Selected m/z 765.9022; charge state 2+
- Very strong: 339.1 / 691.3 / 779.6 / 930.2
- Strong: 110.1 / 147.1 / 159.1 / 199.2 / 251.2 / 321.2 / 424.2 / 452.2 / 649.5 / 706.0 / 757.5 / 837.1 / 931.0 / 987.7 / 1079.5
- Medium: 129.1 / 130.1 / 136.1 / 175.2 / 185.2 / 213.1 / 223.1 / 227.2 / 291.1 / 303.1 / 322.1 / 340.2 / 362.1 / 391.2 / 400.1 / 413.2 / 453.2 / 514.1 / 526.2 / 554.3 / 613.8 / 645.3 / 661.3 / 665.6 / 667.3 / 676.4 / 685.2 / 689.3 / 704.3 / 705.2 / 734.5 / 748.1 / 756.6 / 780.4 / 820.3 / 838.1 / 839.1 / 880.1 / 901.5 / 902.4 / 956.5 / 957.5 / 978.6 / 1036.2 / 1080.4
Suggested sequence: NSHLPSEVLYMLK
Match probability: 99%
Modifications: none
Chemical formula: C69H111N17O20S
Mass error: -0.9 ppm
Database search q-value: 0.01
Measured neutral mass: 1529.790 Da
Residues the ladder does not order: N1-S2, P5-V8, M11-L12
Ion assignments: 339.1 is b3, 452.2 is b4, 321.2 is b3-H2O, 147.1 is y1, 649.5 is y5-H2O, 110.1 is Imm-H, 1079.5 is y9, 424.2 is a4, 136.1 is Imm-Y, 665.6 is y11^2, 554.3 is y4, 185.2 is b2-NH3, 129.1 is y1-H2O, 667.3 is y5, 1080.4 is y9 iso1, 391.2 is y3, 453.2 is b4 iso1

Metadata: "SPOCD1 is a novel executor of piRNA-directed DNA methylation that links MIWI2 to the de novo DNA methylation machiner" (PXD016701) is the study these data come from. In terms of species, the sample is from Mus musculus. The sample: material: foetal testis; time: embryonic day 16.5; genotype: Spocd1 HA-tagged (Spocd1HA/+); treatment: benzonase; extract: anti-HA immunoprecipitation. The proteins were cleaved with trypsin. MS instrument: Orbitrap Fusion Lumos | fragmentation: HCD. Fragment tolerance: 0.5 m/z.